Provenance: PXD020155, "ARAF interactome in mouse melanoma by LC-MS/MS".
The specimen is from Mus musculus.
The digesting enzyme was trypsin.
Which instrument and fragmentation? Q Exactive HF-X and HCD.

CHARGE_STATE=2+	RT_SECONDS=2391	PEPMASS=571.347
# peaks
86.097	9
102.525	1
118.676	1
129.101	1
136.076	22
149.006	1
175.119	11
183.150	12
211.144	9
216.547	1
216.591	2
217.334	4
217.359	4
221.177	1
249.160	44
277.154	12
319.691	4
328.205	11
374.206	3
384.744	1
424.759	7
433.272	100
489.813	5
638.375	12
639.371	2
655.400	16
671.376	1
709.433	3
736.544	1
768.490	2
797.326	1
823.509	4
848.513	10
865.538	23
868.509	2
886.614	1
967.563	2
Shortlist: {"YIPLPQRVR": 0.99}
Mods: none
Formula: C53H88N16O12
Theoretical neutral mass: 1140.6768 Da
Bond coverage: 6 of 8
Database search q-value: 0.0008
Source protein: Ataxin-2-like protein (Atxn2l, Q7TQH0)
Position in protein: 347-355
Protein's organism: Mus musculus
Fragment annotation:
| m/z | ion |
|---|---|
| 433.272 | y7^2 |
| 249.160 | a2 |
| 865.538 | y7 |
| 136.076 | imm. Y |
| 655.400 | y5 |
| 277.154 | b2 |
| 638.375 | y5-NH3 |
| 183.150 | IP-CO internal |
| 328.205 | y5^2 |
| 175.119 | y1 |
| 848.513 | y7-NH3 |
| 211.144 | IP internal |
| 86.097 | imm. L/I |
| 424.759 | y7-NH3^2 |
| 489.813 | y8^2 |
| 319.691 | y5-NH3^2 |
| 374.206 | b3 |
| 768.490 | y6 |
| 967.563 | b8 |
| 868.509 | b7 |
| 384.744 | y6^2 |